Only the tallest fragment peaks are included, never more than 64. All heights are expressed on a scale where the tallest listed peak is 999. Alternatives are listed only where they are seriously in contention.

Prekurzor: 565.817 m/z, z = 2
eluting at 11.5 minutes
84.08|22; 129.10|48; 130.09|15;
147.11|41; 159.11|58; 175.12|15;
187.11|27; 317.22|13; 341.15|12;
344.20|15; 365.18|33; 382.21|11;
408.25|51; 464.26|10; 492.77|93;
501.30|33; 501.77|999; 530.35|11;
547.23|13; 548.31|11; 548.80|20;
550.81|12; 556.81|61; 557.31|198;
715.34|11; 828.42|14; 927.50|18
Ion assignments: imm(K-NH3) at 84.08; y1-H2O+ at 129.10; y1-NH3+ at 130.09; y1+ at 147.11; a2+ at 159.11; b2+ at 187.11; y6++ at 408.25; y7-NH3++ at 464.26; b8++ at 492.77; y4+ at 530.35; parent-H2O++ at 556.81; parent-NH3++ at 557.31; b6+ at 715.34; b7+ at 828.42; y7-NH3+ at 927.50
Peptide: SVERENIRK (very high)
PTMs: none; Bonds covered: 6 of 8; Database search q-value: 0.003; Species: Mus musculus; Measured neutral mass: 1129.619 Da

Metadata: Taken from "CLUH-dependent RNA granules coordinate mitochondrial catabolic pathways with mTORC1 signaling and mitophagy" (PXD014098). Organism: Mus musculus. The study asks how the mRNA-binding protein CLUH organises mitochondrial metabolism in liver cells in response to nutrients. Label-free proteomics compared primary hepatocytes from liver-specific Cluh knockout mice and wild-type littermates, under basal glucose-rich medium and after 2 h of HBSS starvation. Experimental condition: material: primary hepatocytes; genotype: liver-specific Cluh knockout. enzyme=trypsin. The fragmentation method was HCD, and the measurements were made on Q Exactive.